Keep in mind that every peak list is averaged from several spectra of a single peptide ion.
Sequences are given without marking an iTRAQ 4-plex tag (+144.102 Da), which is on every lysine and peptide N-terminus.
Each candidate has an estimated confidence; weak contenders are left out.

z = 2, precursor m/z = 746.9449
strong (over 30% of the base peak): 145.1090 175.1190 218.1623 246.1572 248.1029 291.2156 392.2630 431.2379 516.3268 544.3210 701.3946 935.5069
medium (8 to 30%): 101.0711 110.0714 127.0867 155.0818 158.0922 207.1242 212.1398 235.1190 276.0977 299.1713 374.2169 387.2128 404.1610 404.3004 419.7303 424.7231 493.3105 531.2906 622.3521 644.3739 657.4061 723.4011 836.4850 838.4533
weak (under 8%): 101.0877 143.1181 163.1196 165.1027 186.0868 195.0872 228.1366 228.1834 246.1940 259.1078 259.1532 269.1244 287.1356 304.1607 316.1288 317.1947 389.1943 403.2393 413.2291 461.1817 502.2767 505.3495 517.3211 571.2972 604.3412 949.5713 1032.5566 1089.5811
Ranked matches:
* TAGGLLLTETTK (secure, 99%)
Source protein: 20 kDa chaperonin, chloroplastic (CPN20, O65282)
Peaks accounted for:
m/z 291.2156: y(1)
m/z 392.2630: y(2)
m/z 493.3105: y(3)
m/z 622.3521: y(4)
m/z 723.4011: y(5)
m/z 836.4850: y(6)
m/z 949.5713: y(7)
m/z 246.1572: b(1)
m/z 317.1947: b(2)
m/z 374.2169: b(3)
m/z 431.2379: b(4)
m/z 544.3210: b(5)
m/z 657.4061: b(6)
m/z 604.3412: y(4)-H2O
m/z 413.2291: b(4)-H2O
m/z 218.1623: a(1)
m/z 403.2393: a(4)
m/z 516.3268: a(5)
m/z 186.0868: internal AGG
m/z 228.1366: internal GGL
m/z 299.1713: internal AGGL
m/z 145.1090: whole tag
m/z 517.3211: a(5) isotope

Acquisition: The biological material was derived from Arabidopsis thaliana. Fragmentation: HCD.